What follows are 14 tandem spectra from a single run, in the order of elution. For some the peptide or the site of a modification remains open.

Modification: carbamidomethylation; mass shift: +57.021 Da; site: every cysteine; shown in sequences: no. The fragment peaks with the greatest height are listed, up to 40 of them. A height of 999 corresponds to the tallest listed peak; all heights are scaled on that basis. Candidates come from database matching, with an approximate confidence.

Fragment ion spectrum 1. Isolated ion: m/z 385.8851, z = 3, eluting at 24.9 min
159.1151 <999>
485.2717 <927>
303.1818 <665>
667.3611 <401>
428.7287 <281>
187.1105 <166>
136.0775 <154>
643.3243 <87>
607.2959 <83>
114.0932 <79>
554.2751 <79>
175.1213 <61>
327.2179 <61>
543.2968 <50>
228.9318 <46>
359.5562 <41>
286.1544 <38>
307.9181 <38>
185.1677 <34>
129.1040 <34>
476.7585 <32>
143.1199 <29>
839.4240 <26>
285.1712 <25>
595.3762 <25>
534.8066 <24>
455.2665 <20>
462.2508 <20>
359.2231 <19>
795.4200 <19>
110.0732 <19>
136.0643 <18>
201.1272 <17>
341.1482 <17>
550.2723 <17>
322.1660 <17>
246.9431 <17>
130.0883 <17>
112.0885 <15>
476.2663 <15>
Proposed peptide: SVIGRPQN[Deamidated]QR
ID confidence: firm
Annotated peaks:
112.0885 → imm(R-NH3)
159.1151 → a2
175.1213 → y1
187.1105 → b2
285.1712 → y2-H2O
286.1544 → y2-NH3
303.1818 → y2
322.1660 → y5++
327.2179 → IGR internal
341.1482 → PQN[Deamidated] internal
428.7287 → y7++
476.7585 → y8-NH3++
485.2717 → y8++
534.8066 → y9++
643.3243 → y5
839.4240 → y7-NH3

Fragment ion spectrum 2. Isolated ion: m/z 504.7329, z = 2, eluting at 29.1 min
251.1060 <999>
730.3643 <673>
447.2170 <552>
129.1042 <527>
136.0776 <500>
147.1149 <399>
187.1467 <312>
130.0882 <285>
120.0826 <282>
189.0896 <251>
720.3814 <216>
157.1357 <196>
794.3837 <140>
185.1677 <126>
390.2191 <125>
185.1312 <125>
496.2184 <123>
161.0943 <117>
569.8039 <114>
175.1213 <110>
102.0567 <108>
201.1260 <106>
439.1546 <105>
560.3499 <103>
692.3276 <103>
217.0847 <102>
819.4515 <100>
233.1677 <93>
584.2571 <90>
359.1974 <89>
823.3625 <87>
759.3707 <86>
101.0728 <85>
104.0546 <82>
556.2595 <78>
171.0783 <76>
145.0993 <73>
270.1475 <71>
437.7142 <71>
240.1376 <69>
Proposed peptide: DYDD[Dehydrated]KGWK
ID confidence: tentative
Other possibilities: DYD[Dehydrated]DKGWK (tentative)
Localization is not certain.
Annotated peaks under the best match:
130.0882 → y1-NH3
136.0776 → imm(Y)
147.1149 → y1
251.1060 → a2
390.2191 → y3
447.2170 → y7++
496.2184 → precursor-NH3++
730.3643 → y6

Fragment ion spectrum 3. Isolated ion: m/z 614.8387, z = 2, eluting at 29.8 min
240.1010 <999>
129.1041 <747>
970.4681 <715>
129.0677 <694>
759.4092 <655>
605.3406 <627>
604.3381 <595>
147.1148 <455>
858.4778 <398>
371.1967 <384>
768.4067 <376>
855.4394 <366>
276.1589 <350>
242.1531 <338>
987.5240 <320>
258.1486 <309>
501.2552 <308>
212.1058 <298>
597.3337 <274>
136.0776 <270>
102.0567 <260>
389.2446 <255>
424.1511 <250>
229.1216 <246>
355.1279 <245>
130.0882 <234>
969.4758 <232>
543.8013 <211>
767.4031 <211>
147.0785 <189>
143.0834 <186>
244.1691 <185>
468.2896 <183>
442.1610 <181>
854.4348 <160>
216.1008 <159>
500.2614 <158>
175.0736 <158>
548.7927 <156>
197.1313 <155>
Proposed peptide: AAVEVGQSDKPK
ID confidence: firm
Annotated peaks:
102.0567 → imm(E)
129.1041 → y1-H2O
130.0882 → y1-NH3
143.0834 → b2
147.1148 → y1
242.1531 → b3
244.1691 → y2
371.1967 → b4
543.8013 → y10++
759.4092 → y7
858.4778 → y8
987.5240 → y9

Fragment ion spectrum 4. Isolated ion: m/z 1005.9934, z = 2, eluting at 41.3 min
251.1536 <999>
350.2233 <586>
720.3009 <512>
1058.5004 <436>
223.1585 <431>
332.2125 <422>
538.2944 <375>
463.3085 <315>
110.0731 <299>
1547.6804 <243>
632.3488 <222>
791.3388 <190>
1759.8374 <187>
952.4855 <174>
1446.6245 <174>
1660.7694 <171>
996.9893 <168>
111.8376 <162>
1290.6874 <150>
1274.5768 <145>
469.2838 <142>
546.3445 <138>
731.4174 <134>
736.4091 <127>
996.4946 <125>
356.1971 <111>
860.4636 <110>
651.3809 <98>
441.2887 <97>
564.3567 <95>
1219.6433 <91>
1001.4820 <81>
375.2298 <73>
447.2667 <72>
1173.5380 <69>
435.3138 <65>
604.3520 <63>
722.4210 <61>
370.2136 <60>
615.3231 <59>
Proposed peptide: HLVITGDTDGPIAPCGACR as its M+1 isotope
ID confidence: firm
Annotated peaks:
110.0731 → imm(H)
223.1585 → a2
251.1536 → b2
332.2125 → b3-H2O
350.2233 → b3
435.3138 → a4
463.3085 → b4
546.3445 → b5-H2O
564.3567 → b5
720.3009 → y6
736.4091 → b7
791.3388 → y7
952.4855 → b9
996.4946 → precursor-H2O++
996.9893 → precursor-H2O++ iso1
1001.4820 → y9
1058.5004 → y10
1173.5380 → y11
1219.6433 → b12
1274.5768 → y12
1290.6874 → b13
1446.6245 → y14
1547.6804 → y15
1660.7694 → y16
1759.8374 → y17

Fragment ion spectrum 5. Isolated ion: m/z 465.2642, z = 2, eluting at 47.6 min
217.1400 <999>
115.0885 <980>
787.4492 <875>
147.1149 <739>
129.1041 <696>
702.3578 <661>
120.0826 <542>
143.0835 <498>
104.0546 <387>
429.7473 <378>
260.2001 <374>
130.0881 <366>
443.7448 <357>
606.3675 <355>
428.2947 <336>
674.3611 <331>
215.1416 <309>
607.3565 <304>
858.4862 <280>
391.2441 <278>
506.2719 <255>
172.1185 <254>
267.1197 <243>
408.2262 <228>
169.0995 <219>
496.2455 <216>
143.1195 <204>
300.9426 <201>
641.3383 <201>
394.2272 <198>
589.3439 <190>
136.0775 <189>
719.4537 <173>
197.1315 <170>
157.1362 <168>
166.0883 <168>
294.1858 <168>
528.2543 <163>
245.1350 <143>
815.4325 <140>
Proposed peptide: AALS[Dehydrated]VDMLK
ID confidence: good
Annotated peaks:
104.0546 → imm(M)
115.0885 → a2
129.1041 → y1-H2O
130.0881 → y1-NH3
143.0835 → b2
147.1149 → y1
169.0995 → S[Dehydrated]V internal
217.1400 → ML-CO internal
245.1350 → ML internal
260.2001 → y2
391.2441 → y3
394.2272 → y7++
429.7473 → y8++
506.2719 → y4
674.3611 → y6
787.4492 → y7
858.4862 → y8

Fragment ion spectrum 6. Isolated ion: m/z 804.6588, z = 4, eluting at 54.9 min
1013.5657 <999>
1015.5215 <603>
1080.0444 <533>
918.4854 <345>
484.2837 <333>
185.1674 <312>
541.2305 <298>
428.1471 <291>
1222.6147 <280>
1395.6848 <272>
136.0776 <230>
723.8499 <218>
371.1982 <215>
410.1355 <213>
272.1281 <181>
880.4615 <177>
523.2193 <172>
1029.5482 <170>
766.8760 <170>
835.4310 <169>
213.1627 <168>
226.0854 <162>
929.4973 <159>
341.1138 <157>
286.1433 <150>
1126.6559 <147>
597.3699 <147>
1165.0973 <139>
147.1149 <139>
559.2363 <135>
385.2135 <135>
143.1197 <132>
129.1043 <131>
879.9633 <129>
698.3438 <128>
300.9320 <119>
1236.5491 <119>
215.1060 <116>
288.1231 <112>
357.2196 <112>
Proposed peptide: ENDSIIVDGLEGDVIIHPEASDVTKYEEK as its M+1 isotope
ID confidence: good
Annotated peaks:
129.1043 → y1-H2O
136.0776 → imm(Y)
147.1149 → y1
185.1674 → IV-CO internal
213.1627 → IV internal
215.1060 → VD internal
226.0854 → b2-H2O
272.1281 → VDG internal
286.1433 → DGL internal
288.1231 → EAS internal
341.1138 → b3-H2O
385.2135 → IVDG internal
428.1471 → b4-H2O
541.2305 → b5-H2O
698.3438 → y12++
766.8760 → y13++
879.9633 → y15++
880.4615 → y15++ iso1
929.4973 → y16++
1015.5215 → y18++
1080.0444 → y19++
1165.0973 → y21++
1222.6147 → y22++
1395.6848 → y12

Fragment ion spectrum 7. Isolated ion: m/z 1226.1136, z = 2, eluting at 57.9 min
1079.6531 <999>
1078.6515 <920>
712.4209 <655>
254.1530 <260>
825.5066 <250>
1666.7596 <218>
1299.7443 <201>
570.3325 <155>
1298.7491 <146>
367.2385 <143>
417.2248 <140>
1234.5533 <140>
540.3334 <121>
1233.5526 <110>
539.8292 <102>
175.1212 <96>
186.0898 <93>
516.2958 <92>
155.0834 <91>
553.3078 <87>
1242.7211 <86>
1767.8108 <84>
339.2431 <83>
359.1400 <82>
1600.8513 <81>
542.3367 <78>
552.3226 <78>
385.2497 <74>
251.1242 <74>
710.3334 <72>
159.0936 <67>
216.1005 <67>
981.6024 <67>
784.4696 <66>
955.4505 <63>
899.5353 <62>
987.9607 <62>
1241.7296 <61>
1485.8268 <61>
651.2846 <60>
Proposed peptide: GQLTGIITPEEAQNFSLTEMDR as its M+1 isotope
ID confidence: good
Annotated peaks:
175.1212 → y1
186.0898 → b2
542.3367 → a6
552.3226 → b6-H2O
553.3078 → b6-NH3
570.3325 → b6
651.2846 → y5
784.4696 → b8
1666.7596 → y14
1767.8108 → y15

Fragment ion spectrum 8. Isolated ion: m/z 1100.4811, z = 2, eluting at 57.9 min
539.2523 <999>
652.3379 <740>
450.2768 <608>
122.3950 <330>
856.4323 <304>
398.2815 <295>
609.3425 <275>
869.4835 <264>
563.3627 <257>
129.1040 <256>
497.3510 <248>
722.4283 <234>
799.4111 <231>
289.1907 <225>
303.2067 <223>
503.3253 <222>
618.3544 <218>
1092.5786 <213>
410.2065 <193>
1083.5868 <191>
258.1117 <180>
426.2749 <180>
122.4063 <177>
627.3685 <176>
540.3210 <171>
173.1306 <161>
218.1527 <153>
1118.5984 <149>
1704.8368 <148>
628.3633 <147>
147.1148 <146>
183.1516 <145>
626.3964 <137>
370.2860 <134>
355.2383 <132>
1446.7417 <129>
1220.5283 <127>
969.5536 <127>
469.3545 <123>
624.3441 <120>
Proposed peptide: SIDGDFMNVDDYSLYEGMK as its M+1 isotope
ID confidence: tentative
Annotated peaks:
147.1148 → y1
173.1306 → a2
1220.5283 → y10

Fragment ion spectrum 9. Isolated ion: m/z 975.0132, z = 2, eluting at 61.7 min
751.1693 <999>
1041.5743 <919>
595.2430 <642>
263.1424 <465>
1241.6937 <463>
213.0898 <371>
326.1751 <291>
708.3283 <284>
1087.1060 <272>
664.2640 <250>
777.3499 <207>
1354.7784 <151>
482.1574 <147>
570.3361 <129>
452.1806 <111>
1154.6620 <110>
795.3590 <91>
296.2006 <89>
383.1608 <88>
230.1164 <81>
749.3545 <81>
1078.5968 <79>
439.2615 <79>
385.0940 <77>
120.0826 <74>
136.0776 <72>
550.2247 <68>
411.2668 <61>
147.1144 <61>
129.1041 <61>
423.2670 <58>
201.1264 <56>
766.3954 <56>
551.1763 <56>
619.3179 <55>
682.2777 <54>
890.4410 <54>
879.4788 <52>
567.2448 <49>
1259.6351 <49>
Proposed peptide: D[Dehydrated]GDPDLISIPTSSVFYLK
ID confidence: speculative
Other possibilities: DGD[Dehydrated]PDLISIPTSSVFYLK (speculative); DGDPD[Dehydrated]LISIPTSSVFYLK (speculative)
Localization is not certain.
Annotated peaks under the best match:
120.0826 → imm(F)
129.1041 → y1-H2O
136.0776 → imm(Y)
147.1144 → y1
201.1264 → IS internal
213.0898 → DP internal
326.1751 → PDL internal
411.2668 → ISIP internal
423.2670 → y3
439.2615 → PDLI internal
482.1574 → b5
567.2448 → a6
570.3361 → y4
595.2430 → b6
619.3179 → PTSSVF internal
708.3283 → b7
777.3499 → b8-H2O
795.3590 → b8
890.4410 → b9-H2O
1041.5743 → y9
1154.6620 → y10
1241.6937 → y11
1354.7784 → y12

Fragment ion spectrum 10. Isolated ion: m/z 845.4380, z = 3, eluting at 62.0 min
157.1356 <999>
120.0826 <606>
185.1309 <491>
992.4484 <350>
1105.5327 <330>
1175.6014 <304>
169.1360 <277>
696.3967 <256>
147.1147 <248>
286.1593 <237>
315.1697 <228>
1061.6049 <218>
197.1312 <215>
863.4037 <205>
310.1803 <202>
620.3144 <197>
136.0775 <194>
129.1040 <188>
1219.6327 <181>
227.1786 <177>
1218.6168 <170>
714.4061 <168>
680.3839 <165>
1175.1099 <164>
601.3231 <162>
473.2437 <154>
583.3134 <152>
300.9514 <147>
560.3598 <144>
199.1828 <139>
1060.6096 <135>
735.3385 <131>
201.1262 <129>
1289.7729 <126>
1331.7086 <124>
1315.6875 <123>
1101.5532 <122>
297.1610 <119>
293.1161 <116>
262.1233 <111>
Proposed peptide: AIFNQFSGHSILLLEQDFYYK as its M+1 isotope
ID confidence: good
Other possibilities: AIFN[Deamidated]QFSGHSILLLEQDFYYK (speculative)
The extra dalton could be deamidation or an isotope peak.
Annotated peaks under the best match:
120.0826 → imm(F)
129.1040 → y1-H2O
136.0775 → imm(Y)
147.1147 → y1
157.1356 → a2
185.1309 → b2
199.1828 → IL-CO internal
201.1262 → SI internal
227.1786 → IL internal
262.1233 → FN internal
310.1803 → y2
473.2437 → y3
620.3144 → y4
735.3385 → y5
863.4037 → y6
992.4484 → y7
1101.5532 → y18++
1105.5327 → y8
1218.6168 → y9
1315.6875 → b12
1331.7086 → y10

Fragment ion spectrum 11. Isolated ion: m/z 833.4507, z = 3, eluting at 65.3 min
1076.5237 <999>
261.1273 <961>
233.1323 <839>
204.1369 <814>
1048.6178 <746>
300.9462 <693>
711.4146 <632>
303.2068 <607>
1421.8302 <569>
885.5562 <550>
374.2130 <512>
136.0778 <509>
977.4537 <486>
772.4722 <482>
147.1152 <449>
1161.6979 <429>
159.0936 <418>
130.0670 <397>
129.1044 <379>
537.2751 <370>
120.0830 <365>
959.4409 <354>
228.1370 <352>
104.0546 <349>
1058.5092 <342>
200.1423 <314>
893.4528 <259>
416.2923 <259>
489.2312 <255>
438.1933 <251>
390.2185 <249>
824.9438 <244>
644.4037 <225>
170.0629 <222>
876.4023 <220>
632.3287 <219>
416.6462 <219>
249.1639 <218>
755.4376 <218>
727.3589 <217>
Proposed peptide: KQIMMEDTVPYLYLQDLIVGK as its M+1 isotope
ID confidence: firm
Annotated peaks:
104.0546 → imm(M)
129.1044 → y1-H2O
136.0778 → imm(Y)
147.1152 → y1
204.1369 → y2
233.1323 → PY-CO internal
261.1273 → PY internal
303.2068 → y3
374.2130 → PYL internal
416.2923 → y4
489.2312 → b8++
537.2751 → PYLY internal
632.3287 → b5
644.4037 → y6
711.4146 → y12++
755.4376 → y7-NH3
772.4722 → y7
876.4023 → b7
885.5562 → y8
959.4409 → b8-H2O
977.4537 → b8
1048.6178 → y9
1058.5092 → b9-H2O
1076.5237 → b9
1161.6979 → y10
1421.8302 → y12

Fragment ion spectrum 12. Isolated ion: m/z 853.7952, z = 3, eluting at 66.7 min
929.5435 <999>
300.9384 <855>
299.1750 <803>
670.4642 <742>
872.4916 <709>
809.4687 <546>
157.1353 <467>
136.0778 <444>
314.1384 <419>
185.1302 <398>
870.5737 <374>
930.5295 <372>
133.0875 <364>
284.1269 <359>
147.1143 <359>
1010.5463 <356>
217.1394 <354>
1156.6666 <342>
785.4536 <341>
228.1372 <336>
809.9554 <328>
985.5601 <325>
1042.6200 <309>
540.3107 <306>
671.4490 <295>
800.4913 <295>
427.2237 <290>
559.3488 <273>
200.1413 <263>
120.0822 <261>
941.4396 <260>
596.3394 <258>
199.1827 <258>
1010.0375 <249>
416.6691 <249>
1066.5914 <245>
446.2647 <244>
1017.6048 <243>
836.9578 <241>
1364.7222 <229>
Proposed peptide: SPELLILDALEESYISPDLANKK as its M+1 isotope
ID confidence: good
Annotated peaks:
136.0778 → imm(Y)
147.1143 → y1
299.1750 → LAN internal
314.1384 → b3
427.2237 → b4
540.3107 → b5
785.4536 → y7
872.4916 → y8
1010.0375 → y18++
1010.5463 → y18++ iso1
1066.5914 → y19++
1364.7222 → y12

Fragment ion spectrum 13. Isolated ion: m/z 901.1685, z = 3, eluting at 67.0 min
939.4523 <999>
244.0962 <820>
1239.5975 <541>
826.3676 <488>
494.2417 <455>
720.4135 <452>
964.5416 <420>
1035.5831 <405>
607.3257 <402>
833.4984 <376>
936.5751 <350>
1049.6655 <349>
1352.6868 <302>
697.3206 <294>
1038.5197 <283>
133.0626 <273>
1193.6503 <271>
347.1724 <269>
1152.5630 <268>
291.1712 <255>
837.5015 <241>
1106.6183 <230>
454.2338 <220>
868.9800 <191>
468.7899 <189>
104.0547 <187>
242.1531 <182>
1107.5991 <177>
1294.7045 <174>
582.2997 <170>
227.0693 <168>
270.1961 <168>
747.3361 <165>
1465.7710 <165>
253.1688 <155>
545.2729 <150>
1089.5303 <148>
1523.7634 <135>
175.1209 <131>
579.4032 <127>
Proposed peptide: LRPLVGSNVLQNDTSAAMILLFGDR as its M+1 isotope
ID confidence: firm
Annotated peaks:
104.0547 → imm(M)
175.1209 → y1
242.1531 → LQ internal
253.1688 → b2-NH3
270.1961 → b2
347.1724 → y3
468.7899 → b9++
494.2417 → y4
579.4032 → b5
607.3257 → y5
720.4135 → y6
833.4984 → y7
837.5015 → b8
868.9800 → b17++
936.5751 → b9
964.5416 → y8
1035.5831 → y9
1049.6655 → b10
1106.6183 → y10
1193.6503 → y11
1294.7045 → y12
1523.7634 → y14

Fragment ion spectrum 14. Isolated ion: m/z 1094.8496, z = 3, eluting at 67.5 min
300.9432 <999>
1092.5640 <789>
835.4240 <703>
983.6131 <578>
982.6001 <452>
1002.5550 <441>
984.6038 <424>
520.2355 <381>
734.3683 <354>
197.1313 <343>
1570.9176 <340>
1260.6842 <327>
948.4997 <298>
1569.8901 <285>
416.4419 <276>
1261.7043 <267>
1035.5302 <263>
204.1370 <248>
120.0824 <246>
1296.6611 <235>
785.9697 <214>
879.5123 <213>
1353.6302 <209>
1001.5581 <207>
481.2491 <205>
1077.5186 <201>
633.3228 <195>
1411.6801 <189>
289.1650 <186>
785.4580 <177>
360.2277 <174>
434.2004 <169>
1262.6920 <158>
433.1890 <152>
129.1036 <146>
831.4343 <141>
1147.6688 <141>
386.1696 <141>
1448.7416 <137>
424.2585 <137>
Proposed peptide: GLDYYNHTIFEIMSDADGFGSLTTLCAGGR as its M+1 isotope
ID confidence: good
Annotated peaks:
120.0824 → imm(F)
289.1650 → y3
520.2355 → y5
633.3228 → y6
734.3683 → y7
835.4240 → y8
948.4997 → y9
1035.5302 → y10
1077.5186 → b9
1092.5640 → y11
1296.6611 → y13
1353.6302 → b11
1411.6801 → y14

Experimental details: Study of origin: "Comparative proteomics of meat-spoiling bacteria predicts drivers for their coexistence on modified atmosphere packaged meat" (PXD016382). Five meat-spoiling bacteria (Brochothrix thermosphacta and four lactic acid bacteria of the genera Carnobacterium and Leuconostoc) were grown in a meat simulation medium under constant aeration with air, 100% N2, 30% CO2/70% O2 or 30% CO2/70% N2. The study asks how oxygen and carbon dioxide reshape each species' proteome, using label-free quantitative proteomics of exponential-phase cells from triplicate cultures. Conditions of this sample: material: bacterial cells; medium: meat simulation medium; time: exponential growth phase. Proteins were digested with trypsin. Spectra were acquired by HCD fragmentation; the instrument was Q Exactive HF-X.